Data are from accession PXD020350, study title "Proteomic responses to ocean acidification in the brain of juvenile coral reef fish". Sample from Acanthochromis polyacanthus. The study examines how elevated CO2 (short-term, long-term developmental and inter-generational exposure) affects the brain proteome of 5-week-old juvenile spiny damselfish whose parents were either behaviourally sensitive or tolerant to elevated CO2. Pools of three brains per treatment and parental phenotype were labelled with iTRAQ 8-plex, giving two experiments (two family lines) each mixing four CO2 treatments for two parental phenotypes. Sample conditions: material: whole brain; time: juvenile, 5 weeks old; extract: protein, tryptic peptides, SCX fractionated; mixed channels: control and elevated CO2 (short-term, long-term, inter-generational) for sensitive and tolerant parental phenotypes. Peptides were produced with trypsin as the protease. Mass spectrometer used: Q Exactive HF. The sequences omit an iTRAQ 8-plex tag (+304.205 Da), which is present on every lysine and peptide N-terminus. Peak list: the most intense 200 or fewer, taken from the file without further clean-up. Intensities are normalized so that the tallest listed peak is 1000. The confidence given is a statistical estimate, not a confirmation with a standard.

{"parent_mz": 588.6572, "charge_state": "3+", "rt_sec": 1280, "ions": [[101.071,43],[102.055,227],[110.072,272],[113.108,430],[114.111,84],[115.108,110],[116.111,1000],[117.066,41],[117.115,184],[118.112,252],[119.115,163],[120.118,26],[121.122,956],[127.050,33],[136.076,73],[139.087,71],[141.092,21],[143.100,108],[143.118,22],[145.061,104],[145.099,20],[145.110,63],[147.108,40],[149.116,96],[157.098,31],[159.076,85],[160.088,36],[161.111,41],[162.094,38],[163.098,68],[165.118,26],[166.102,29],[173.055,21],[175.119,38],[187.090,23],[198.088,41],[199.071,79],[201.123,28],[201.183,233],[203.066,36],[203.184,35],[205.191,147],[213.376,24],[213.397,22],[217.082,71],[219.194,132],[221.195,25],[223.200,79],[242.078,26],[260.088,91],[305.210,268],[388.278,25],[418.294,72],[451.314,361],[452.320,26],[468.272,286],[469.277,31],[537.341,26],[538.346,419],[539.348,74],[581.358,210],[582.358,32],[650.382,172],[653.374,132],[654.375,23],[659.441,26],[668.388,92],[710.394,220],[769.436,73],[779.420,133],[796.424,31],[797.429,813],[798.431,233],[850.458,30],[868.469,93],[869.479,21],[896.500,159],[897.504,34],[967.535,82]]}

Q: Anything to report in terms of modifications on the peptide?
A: No.

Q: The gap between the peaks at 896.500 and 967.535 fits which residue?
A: A residue mass of 71.037, that of alanine (A), matches the observed gap of 71.035.

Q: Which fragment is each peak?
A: 451.314: y1 +K | 538.346: y2 +S | 653.374: y3 +D | 710.394: y4 +G | 868.469: y6 +AS | 468.272: b1 +Y | 581.358: b2 +L | 668.388: b3 +S | 797.429: b4 +E | 896.500: b5 +V | 967.535: b6 +A | 850.458: y6-18 | 650.382: b3-18 | 779.420: b4-18 | 769.436: a4 | 117.066: int(SG-28) | 127.050: int(SG-18) | 145.061: int(SG) | 159.076: int(AS) | 173.055: int(GD) | 199.071: int(SE-18) | 201.123: int(LS) | 203.066: int(DS) | 217.082: int(SE) | 242.078: int(SGD-18) | 260.088: int(SGD) | 102.055: E immonium | 136.076: Y immonium | 305.210: cleaved tag | 113.108: reporter | 114.111: reporter | 115.108: reporter | 116.111: reporter | 117.115: reporter | 118.112: reporter | 119.115: reporter | 120.118: reporter | 121.122: reporter | 452.320: y1 13C | 469.277: b1 13C | 539.348: y2 13C | 582.358: b2 13C | 654.375: y3 13C | 798.431: b4 13C | 869.479: y6 13C | 897.504: b5 13C

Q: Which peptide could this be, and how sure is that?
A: YLSEVASGDSK [confident, 99%]

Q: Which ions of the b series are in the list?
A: b1, b2, b3, b4, b5 and b6.

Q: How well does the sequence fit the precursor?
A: The calculated m/z comes out at 588.6594, for an error of -3.7 ppm.

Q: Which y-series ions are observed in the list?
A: y1, y2, y3, y4 and y6.

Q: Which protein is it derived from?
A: Tyrosine 3-monooxygenase/tryptophan 5-monooxygenase activation protein beta (A0A3Q1EXP1), residues 128 to 138 (not unique: other genes encoding it, 1).